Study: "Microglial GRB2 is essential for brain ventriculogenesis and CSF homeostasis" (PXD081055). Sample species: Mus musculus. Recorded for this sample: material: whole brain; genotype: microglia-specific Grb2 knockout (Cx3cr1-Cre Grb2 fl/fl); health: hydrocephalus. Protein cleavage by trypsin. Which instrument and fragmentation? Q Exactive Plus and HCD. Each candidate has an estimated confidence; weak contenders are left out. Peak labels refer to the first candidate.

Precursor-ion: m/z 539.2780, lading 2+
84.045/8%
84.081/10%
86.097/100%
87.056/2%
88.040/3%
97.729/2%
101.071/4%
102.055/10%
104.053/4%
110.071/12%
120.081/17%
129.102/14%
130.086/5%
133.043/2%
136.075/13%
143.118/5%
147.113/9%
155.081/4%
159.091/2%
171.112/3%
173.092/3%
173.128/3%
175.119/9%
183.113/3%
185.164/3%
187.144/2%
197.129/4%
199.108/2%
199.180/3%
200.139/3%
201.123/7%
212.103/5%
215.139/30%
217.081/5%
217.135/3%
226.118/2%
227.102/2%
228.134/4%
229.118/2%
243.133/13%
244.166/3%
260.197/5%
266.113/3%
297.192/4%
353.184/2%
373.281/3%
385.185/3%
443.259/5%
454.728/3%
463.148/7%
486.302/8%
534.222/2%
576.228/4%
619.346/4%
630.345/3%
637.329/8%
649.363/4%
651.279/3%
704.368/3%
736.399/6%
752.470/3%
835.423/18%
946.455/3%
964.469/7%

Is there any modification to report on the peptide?
No, nothing to report.

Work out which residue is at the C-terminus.
K (lysine).

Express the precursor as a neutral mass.
The calculation (m/z − 1.00728) × 2 returns 1076.541 Da.

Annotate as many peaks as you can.
mz,ion
147.113,y1
260.197,y2
373.281,y3
619.346,y5
835.423,y7
964.469,y8
243.133,b2
129.102,y1-H2O
130.086,y1-NH3
946.455,y8-H2O
215.139,a2
201.123,DI-CO internal
217.081,ES internal
229.118,DI internal
463.148,SEMD internal
84.045,imm E-H2O
84.081,imm K-NH3
86.097,imm L/I
88.040,imm D
102.055,imm E
104.053,imm M

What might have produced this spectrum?
LESEMDILK, 0.99